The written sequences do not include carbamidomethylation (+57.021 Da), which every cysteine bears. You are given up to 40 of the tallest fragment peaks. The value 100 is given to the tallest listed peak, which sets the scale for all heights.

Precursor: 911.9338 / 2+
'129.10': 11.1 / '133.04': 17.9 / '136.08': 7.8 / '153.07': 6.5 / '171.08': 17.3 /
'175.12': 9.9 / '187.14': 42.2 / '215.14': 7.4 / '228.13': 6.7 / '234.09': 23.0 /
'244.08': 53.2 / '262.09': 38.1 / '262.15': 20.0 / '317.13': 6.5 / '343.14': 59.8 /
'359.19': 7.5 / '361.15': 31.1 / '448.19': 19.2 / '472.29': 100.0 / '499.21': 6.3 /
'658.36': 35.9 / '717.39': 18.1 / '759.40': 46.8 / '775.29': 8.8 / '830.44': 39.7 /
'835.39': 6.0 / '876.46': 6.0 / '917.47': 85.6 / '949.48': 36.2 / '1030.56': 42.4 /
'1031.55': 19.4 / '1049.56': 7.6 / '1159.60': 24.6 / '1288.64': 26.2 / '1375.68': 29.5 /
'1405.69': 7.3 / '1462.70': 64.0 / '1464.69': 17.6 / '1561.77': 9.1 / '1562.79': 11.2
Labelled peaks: 175.12 (y1), 262.15 (y2), 472.29 (y4), 658.36 (y6), 759.40 (y7), 830.44 (y8), 917.47 (y9), 1030.56 (y10), 1159.60 (y11), 1288.64 (y12), 1375.68 (y13), 1462.70 (y14), 1561.77 (y15), 262.09 (b2), 361.15 (b3), 448.19 (b4), 244.08 (b2-H2O), 343.14 (b3-H2O), 775.29 (b7-H2O), 133.04 (a1), 234.09 (a2), 1562.79 (y15 isotope)
Candidate: CTVSSEELSATGEPISR
Estimated confidence: 99%
PTMs: only the fixed ones
Molecular formula: C73H123N21O31S
Calculated monoisotopic mass: 1821.8415 Da
Precursor error: +6.4 ppm
Intensity explained: 77%
Source protein: Lethal giant larvae homologue 2 domain-containing protein (NEMVEDRAFT_v1g85009, A7RKR7)
Position in protein: 624-640
Protein's organism: Nematostella vectensis
Residues whose order the peaks leave open: C1-T2, G12-E13, P14-I15

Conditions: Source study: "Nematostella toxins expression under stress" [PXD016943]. The sample under study is from Nematostella vectensis. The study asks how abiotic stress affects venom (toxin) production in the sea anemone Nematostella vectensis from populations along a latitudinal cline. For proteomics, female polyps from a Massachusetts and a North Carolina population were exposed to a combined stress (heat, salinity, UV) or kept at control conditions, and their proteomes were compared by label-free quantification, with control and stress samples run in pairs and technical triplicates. Digestion: trypsin. Instrument: Q Exactive; fragmentation: HCD.